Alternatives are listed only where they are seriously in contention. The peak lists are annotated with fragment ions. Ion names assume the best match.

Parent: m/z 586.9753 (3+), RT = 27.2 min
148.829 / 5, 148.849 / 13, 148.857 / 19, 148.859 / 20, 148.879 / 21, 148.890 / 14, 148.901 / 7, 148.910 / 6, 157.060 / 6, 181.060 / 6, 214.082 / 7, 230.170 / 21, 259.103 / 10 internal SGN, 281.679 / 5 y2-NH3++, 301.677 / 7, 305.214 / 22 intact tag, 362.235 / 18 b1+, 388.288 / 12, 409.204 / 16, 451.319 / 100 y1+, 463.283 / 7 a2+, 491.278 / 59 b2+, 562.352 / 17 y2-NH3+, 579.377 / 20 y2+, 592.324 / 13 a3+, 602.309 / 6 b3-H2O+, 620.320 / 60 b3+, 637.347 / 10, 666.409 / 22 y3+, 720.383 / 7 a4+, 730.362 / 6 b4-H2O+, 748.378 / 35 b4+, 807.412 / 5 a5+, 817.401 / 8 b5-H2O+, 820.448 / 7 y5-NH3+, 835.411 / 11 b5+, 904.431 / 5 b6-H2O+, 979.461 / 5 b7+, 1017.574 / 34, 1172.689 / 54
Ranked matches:
- (tmtpro)-GEEQSSGNSQK(tmtpro) (high)
Mods: a TMTpro tag on the N-terminus and a TMTpro tag on K11; Formula: C59[13C]14H121N17[15N]4O28; Theoretical neutral mass: 1757.9041 Da; Precursor error: -0.0 ppm; Intensity explained: 62%; Backbone bonds with an ion: 9 of 10; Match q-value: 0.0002; From protein: ATP-dependent DNA helicase Q1 (Recql, Q9Z129); Residues the ladder does not order: S6-G7

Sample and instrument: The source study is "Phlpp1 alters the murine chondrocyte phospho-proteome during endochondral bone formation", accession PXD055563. Sample origin: Mus musculus. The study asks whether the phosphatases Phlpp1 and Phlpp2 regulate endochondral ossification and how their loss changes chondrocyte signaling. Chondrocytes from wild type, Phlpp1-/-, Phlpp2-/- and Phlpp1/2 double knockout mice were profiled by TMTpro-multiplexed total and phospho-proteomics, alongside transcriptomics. Sample details: material: chondrocytes; extract: total protein (unenriched); fraction: 05. The proteins were cleaved with trypsin. Which instrument? Orbitrap Fusion Lumos.